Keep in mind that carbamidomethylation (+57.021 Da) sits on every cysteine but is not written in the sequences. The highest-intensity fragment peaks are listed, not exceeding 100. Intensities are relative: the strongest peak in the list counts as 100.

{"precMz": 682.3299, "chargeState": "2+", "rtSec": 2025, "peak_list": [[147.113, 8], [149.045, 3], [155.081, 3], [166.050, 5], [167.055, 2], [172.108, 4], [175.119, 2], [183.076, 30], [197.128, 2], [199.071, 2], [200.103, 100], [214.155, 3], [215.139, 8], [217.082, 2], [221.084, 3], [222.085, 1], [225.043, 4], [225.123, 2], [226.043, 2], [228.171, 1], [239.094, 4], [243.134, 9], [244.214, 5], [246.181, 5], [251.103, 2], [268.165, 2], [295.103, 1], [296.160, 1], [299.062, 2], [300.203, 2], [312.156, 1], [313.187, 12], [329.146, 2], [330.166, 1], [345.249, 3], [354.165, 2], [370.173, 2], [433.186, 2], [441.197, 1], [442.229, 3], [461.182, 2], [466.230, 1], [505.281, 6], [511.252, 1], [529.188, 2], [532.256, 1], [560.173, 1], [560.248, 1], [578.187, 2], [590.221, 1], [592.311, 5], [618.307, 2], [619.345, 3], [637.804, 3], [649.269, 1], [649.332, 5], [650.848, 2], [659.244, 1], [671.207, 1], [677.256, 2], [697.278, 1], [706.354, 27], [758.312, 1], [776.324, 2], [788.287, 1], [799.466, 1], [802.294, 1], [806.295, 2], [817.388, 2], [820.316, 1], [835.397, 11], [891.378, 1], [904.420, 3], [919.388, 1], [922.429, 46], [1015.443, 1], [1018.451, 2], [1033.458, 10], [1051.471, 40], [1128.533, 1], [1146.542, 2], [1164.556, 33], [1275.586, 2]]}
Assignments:
147.113  y_1 +K
246.181  y_2 +V
345.249  y_3 +V
505.281  y_4 +C
592.311  y_5 +S
649.332  y_6 +G
706.354  y_7 +G
835.397  y_8 +E
922.429  y_9 +S
1051.471  y_10 +E
1164.556  y_11 +I
200.103  b_2 +AQ
313.187  b_3 +I
442.229  b_4 +E
228.171  y_2-18
817.388  y_8-18
904.420  y_9-18
1033.458  y_10-18
1146.542  y_11-18
1275.586  y_12-17
637.804  y_12-18^2
183.076  b_2-17
296.160  b_3-17
511.252  b_5-18
172.108  a_2
199.071  int(ES-18)
215.139  int(IE-28)
217.082  int(ES)
225.123  int(IE-18)
243.134  int(IE)
312.156  int(IES-18)
330.166  int(IES)
Sequences that fit:
1. AQIESEGGSCVVK - 99%
PTMs: only the fixed ones
Theoretical neutral mass: 1362.6449 Da
Precursor mass error: +0.2 ppm
Bond coverage: 11 of 12
Protein match: Eukaryotic translation initiation factor 2 alpha subunit, putative (EHI_005100, C4M0A4)
Taxon: Entamoeba histolytica
Residues whose order the peaks leave open: A1-Q2

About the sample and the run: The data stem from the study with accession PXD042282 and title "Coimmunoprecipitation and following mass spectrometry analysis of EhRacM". Taxon: Entamoeba histolytica HM-1:IMSS. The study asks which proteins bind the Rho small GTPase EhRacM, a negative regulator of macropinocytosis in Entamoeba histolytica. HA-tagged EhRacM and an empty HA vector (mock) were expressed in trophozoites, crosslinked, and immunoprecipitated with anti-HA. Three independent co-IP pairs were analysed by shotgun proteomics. Conditions of this sample: strain: HM-1:IMSS; material: trophozoites; genotype: empty vector (pEhEx-HA mock); treatment: DSP crosslinking; medium: BIS medium; extract: anti-HA co-immunoprecipitation eluate. The protein sample was treated with trypsin for digestion. These spectra were measured on Orbitrap Fusion Lumos.